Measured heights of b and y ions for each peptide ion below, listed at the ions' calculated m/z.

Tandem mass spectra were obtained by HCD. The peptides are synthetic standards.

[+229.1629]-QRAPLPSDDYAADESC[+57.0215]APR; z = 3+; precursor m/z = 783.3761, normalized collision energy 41
175.119 ... 15 y1
257.669 ... 18 b2²⁺
272.172 ... 16 y2
341.714 ... 5 b4²⁺
343.209 ... 5 y3
398.256 ... 12 b5²⁺
514.330 ... 4 b2
547.811 ... 43 b8²⁺
590.271 ... 31 y5
605.325 ... 100 b9²⁺
686.857 ... 15 b10²⁺
719.314 ... 38 y6
722.375 ... 15 b11²⁺
795.504 ... 11 b5
815.407 ... 21 b13²⁺
834.341 ... 19 y7
879.928 ... 5 b14²⁺
905.378 ... 29 y8
976.415 ... 23 y9
1139.479 ... 24 y10
1209.642 ... 4 b9
1254.505 ... 11 y11
1553.617 ... 10 y14

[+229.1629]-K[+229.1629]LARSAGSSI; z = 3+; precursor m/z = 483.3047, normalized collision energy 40
132.102 ... 100 y1
219.134 ... 77 y2
294.218 ... 30 b1²⁺
350.760 ... 15 b2²⁺
386.278 ... 25 b3²⁺
464.329 ... 15 b4²⁺
543.363 ... 17 b6²⁺
571.874 ... 30 b7²⁺
587.428 ... 9 b1
615.390 ... 55 b8²⁺
658.906 ... 30 b9²⁺
748.395 ... 15 y8
861.479 ... 19 y9

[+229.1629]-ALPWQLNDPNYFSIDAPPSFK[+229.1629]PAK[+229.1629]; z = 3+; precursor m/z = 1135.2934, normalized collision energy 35
301.207 ... 48 b1
376.276 ... 16 y1
414.291 ... 77 b2
447.313 ... 2 y2
451.315 ... 3 y4²⁺
511.344 ... 6 b3
524.850 ... 3 y5²⁺
544.366 ... 54 y3
568.366 ... 5 y6²⁺
616.892 ... 12 y7²⁺
665.418 ... 100 y8²⁺
697.423 ... 21 b4
700.937 ... 35 y9²⁺
758.450 ... 9 y10²⁺
814.992 ... 2 y11²⁺
825.482 ... 43 b5
858.508 ... 7 y12²⁺
901.624 ... 18 y4
932.043 ... 2 y13²⁺
938.566 ... 22 b6
1048.692 ... 7 y5
1052.609 ... 21 b7
1119.122 ... 7 y16²⁺
1167.636 ... 85 b8
1232.777 ... 36 y7
1329.829 ... 74 y8
1378.732 ... 11 b10
1400.867 ... 20 y9
1515.894 ... 15 y10
1541.795 ... 6 b11
1628.978 ... 3 y11
1688.863 ... 2 b12
1716.010 ... 8 y12
1775.895 ... 2 b13
1863.078 ... 4 y13

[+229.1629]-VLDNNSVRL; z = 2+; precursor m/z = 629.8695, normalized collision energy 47
132.102 ... 3 y1
288.203 ... 16 y2
329.239 ... 100 b1
387.271 ... 12 y3
442.323 ... 55 b2
474.303 ... 11 y4
557.350 ... 97 b3
588.346 ... 5 y5
671.393 ... 74 b4
702.389 ... 68 y6
785.435 ... 36 b5
817.416 ... 30 y7
872.468 ... 17 b6
930.500 ... 14 y8

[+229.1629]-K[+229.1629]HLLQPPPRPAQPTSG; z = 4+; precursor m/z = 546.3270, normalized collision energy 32
163.071 ... 16 y2
264.119 ... 1 y3
279.862 ... 1 b3³⁺
294.218 ... 2 b1²⁺
360.243 ... 11 b5³⁺
361.172 ... 5 y4
362.747 ... 11 b2²⁺
392.594 ... 1 b6³⁺
419.289 ... 18 b3²⁺
475.831 ... 27 b4²⁺
509.329 ... 3 b9³⁺
532.627 ... 1 y15³⁺
539.860 ... 52 b5²⁺
565.359 ... 13 b11³⁺
587.428 ... 1 b1
588.387 ... 2 b6²⁺
608.045 ... 100 b12³⁺
640.396 ... 2 b13³⁺
674.079 ... 13 b14³⁺
911.564 ... 2 b12²⁺
1078.714 ... 2 b5

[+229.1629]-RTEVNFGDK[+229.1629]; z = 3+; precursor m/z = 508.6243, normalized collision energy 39
193.639 ... 6 b1²⁺
244.163 ... 5 b2²⁺
246.155 ... 3 y2²⁺
308.684 ... 60 b3²⁺
348.200 ... 2 y4²⁺
358.219 ... 9 b4²⁺
376.276 ... 100 y1
386.271 ... 6 b1
415.240 ... 56 b5²⁺
488.774 ... 12 b6²⁺
491.303 ... 36 y2
517.285 ... 13 b7²⁺
548.324 ... 99 y3
574.799 ... 45 b8²⁺
616.362 ... 15 b3
695.393 ... 33 y4
715.430 ... 7 b4
809.435 ... 11 y5
829.473 ... 18 b5
908.504 ... 3 y6
1148.590 ... 2 b8

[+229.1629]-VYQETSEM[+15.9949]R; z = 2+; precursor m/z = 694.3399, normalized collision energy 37
175.119 ... 77 y1
322.154 ... 13 y2
329.239 ... 100 b1
492.302 ... 42 b2
620.361 ... 37 b3
749.403 ... 64 b4
850.451 ... 35 b5
937.483 ... 29 b6
1059.441 ... 13 y8
1066.525 ... 68 b7

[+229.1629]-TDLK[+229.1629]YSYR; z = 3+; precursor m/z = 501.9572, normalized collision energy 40
175.119 ... 100 y1
331.218 ... 14 b1
338.182 ... 12 y2
425.214 ... 14 y3
446.245 ... 91 b2
458.797 ... 89 b4²⁺
473.271 ... 8 y5²⁺
529.813 ... 67 y6²⁺
540.329 ... 36 b5²⁺
559.329 ... 17 b3
583.845 ... 38 b6²⁺
587.327 ... 15 y7²⁺
588.278 ... 19 y4
665.376 ... 28 b7²⁺
945.536 ... 2 y5
1058.620 ... 1 y6

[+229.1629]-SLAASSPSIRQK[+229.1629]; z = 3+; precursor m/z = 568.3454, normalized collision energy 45
317.202 ... 70 b1
376.276 ... 100 y1
430.286 ... 54 b2
479.306 ... 12 y6²⁺
501.323 ... 81 b3
504.334 ... 53 y2
522.822 ... 8 y7²⁺
566.338 ... 19 y8²⁺
572.361 ... 68 b4
600.351 ... 12 b10²⁺
601.856 ... 8 y9²⁺
637.375 ... 15 y10²⁺
659.393 ... 47 b5
693.917 ... 10 y11²⁺
746.425 ... 38 b6
930.509 ... 11 b8
957.604 ... 17 y6
1131.668 ... 18 y8
1202.705 ... 21 y9
1273.743 ... 10 y10

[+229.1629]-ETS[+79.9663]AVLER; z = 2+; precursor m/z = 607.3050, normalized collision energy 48
175.119 ... 100 y1
304.162 ... 11 y2
359.213 ... 29 b1
417.246 ... 11 y3
460.260 ... 7 b2
516.314 ... 4 y4
587.351 ... 5 y5